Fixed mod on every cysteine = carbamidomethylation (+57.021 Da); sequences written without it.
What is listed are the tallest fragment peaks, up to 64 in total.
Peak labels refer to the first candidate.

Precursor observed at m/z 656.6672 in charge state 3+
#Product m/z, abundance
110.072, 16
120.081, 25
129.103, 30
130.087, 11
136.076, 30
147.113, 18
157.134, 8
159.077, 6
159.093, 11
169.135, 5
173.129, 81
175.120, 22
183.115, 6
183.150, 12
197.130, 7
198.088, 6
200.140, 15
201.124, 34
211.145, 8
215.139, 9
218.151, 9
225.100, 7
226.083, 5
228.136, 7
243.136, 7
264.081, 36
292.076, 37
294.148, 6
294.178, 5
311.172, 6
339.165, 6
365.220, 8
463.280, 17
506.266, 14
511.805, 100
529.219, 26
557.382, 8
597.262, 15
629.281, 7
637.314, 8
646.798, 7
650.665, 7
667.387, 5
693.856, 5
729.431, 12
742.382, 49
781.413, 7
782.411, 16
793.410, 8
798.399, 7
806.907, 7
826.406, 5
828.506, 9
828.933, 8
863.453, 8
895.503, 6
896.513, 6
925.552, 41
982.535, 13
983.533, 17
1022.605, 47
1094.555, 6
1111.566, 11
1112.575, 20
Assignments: 175.120 -> y1 +R, 506.266 -> y8^2, 637.314 -> y10^2 +FD, 693.856 -> y11^2 +L, 742.382 -> y12^2 +P, 806.907 -> y13^2 +E, 863.453 -> y14^2 +L, 225.100 -> b2-H2O, 226.083 -> b2-NH3, 339.165 -> b3-NH3, 650.665 -> prec-H2O^3, 120.081 -> imm(F), 136.076 -> imm(Y)
Assignment: QNLEPLFDSYTSELRR, 90%
Modified residues: none
Formula: C86H134N24O29
Share of listed intensity explained: 19%
Bonds covered: 7 of 15
Protein: Keratin, type II cytoskeletal 75 (KRT75, O95678)

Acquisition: Taxonomy: Homo sapiens. Experimental condition: material: integrin adhesion complexes from keratinocytes; time: 72 h culture; extract: DTBP-crosslinked integrin adhesion complex isolation, in-gel trypsin digestion. The digest was prepared with trypsin. Spectra were acquired on Q Exactive HF.